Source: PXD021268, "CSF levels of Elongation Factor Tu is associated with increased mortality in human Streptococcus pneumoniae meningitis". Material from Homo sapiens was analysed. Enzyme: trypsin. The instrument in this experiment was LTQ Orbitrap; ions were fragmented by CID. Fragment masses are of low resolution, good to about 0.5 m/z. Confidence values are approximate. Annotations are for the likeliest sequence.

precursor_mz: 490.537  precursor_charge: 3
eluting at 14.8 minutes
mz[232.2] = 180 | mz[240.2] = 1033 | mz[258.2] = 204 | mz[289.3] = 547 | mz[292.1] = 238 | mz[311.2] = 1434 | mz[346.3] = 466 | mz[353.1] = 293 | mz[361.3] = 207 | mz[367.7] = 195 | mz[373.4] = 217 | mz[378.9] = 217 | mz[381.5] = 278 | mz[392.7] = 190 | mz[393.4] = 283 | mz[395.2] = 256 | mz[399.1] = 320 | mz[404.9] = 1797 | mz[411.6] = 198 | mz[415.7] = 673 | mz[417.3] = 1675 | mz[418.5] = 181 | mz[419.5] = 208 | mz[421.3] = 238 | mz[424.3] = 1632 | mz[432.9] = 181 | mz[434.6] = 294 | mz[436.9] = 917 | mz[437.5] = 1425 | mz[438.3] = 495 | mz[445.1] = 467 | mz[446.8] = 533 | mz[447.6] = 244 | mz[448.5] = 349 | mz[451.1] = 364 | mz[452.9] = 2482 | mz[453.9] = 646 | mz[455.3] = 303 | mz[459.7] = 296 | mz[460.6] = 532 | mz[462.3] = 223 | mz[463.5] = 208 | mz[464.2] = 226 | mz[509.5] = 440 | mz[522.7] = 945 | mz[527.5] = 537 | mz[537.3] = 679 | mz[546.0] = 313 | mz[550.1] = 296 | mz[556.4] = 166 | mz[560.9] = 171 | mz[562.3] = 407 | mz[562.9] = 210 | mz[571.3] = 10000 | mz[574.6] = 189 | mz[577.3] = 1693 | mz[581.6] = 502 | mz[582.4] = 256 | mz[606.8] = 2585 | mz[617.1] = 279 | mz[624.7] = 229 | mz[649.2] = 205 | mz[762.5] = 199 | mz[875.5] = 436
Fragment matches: none
Matches: no peptide assigned
Observed mass: 1468.589 Da